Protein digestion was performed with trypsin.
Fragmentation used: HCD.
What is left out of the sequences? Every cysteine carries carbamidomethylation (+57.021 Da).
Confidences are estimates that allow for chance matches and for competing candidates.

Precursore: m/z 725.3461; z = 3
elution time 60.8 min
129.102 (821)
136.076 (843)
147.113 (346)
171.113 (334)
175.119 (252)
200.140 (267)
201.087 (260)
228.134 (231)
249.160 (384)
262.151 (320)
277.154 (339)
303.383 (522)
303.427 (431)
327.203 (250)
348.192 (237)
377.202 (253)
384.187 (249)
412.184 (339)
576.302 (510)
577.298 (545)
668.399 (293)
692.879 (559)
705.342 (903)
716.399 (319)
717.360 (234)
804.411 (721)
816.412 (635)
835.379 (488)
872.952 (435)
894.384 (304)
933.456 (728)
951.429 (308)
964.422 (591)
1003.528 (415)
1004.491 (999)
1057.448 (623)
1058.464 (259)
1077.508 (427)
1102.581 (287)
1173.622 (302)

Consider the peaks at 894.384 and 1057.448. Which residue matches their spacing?
Delta = 163.064; match: tyrosine (Y) (residue mass 163.063).

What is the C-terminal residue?
That is lysine (K).

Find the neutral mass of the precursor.
The value is 2173.016 Da, the product of (m/z − 1.00728) and 3.

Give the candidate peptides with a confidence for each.
SKETAM[Oxidation]TEYIAEVEAQTEK
How sure: 0.99

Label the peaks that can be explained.
y9: 1004.491
y6: 705.342
Imm-Y: 136.076
y1-H2O: 129.102
y8: 933.456
y7: 804.411
b9: 1057.448
y5: 576.302
b15(2+): 835.379
y1: 147.113
b8: 894.384
y3: 377.202
int. YIA: 348.192

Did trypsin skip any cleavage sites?
n = 1; after K2.

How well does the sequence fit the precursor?
The error is +3.1 ppm relative to the theoretical m/z of 725.3438.

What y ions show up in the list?
y1, y3, y5, y6, y7, y8 and y9.

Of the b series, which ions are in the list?
b8, b9 and b15.